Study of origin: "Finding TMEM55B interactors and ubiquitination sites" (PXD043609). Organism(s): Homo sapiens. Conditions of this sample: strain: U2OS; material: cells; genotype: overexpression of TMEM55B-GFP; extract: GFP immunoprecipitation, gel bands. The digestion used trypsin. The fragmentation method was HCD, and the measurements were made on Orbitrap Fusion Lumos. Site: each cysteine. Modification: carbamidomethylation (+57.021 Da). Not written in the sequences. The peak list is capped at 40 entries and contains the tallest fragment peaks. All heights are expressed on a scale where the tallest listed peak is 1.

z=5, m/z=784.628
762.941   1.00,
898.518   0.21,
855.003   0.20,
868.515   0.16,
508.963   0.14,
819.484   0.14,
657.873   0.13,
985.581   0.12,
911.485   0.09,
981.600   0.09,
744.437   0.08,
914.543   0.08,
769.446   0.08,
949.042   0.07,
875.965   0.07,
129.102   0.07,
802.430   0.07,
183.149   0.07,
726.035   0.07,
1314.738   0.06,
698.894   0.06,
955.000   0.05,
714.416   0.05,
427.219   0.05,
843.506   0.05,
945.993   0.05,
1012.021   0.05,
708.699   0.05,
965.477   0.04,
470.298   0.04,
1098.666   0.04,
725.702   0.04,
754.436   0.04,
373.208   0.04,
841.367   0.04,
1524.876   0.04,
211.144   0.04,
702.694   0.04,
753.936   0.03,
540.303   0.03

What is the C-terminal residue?
Lysine [K].

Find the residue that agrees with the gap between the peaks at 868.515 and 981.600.
With a residue mass of 113.084, leucine or isoleucine (L/I) matches the gap of 113.085.

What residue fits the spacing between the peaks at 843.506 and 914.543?
The residue matching the gap of 71.037 is alanine (A), residue mass 71.037.

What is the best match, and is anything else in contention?
VLKEVEAVIPDHCIFASNTSALPISEIAAVSKRPEK
Confidence in the match: 99%

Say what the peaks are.
y3 +PEK = 373.208, y6 +SKR = 744.437, y7 +V = 843.506, y8 +A = 914.543, y9 +A = 985.581, y10 +I = 1098.666, y12 +SE = 1314.738, y12^2+ = 657.873, y13^2+ +I = 714.416, y14 +P = 1524.876, y14^2+ = 762.941, y14^3+ = 508.963, y15^2+ +L = 819.484, y16^2+ +A = 855.003, y17^2+ +S = 898.518, y18^2+ +T = 949.042, b4 = 470.298, b7 +VEA = 769.446, b8 +V = 868.515, b9 +I = 981.600, b14^2+ = 802.430, b15^2+ +F = 875.965, b16^2+ +A = 911.485, b17^2+ +S = 955.000, b18^2+ +N = 1012.021, b19^3+ +T = 708.699, y1-H2O = 129.102, y14-H2O^2+ = 753.936, b17-H2O^2+ = 945.993, int IP-CO = 183.149, int IP = 211.144, int PISE = 427.219, int PISEI = 540.303, y14-H2O^2+ isotope = 754.436

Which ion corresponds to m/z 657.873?
At m/z 657.873: y12^2+, corresponding to the last 12 residues (SEIAAVSKRPEK), charge 2+.